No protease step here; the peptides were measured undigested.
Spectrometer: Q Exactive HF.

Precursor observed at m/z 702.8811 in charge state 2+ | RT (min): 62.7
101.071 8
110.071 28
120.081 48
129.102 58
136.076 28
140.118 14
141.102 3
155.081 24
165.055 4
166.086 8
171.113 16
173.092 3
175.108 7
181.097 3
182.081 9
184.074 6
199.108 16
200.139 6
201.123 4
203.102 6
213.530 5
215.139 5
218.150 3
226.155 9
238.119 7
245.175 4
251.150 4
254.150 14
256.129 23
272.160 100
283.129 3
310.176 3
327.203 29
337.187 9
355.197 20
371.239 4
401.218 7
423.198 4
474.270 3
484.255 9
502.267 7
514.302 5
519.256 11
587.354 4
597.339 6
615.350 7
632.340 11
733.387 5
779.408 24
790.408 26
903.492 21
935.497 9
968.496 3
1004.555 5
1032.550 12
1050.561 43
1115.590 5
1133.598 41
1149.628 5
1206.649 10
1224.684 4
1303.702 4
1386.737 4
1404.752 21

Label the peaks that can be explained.
y2 at 175.11, y3 at 272.16, y7 at 733.39, y8 at 790.41, y9 at 903.49, y10 at 1050.56, y11 at 1149.63, y12 at 1206.65, y13 at 1303.70, b2 at 199.11, b3 at 256.13, b4 at 355.20, b5 at 502.27, b6 at 615.35, b10 at 1004.56, b11 at 1133.60, y3-H2O at 254.15, y10-H2O at 1032.55, b2-H2O at 181.10, b3-H2O at 238.12, b4-H2O at 337.19, b5-H2O at 484.26, b6-H2O at 597.34, b11-H2O at 1115.59, a2 at 171.11, a4 at 327.20, a5 at 474.27, a6 at 587.35, precursor at 1404.75, internal PG at 155.08, internal PGVF at 401.22, internal PGVFI at 514.30, Imm-F at 120.08

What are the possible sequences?
#1 TPGVFIGKGFEPGV | 0.99

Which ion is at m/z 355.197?
You are looking at b4 at m/z 355.197, which corresponds to the first 4 residues (TPGV), charge 1+.

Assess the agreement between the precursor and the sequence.
Against the calculated m/z of 702.8797, the error is +2.0 ppm.

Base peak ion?
The peak at m/z 272.160 comes from y3, that is, the last 3 residues (PGV), charge 1+.

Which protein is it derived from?
Periostin (POSTN, Q15063, Homo sapiens), residues 568 to 581.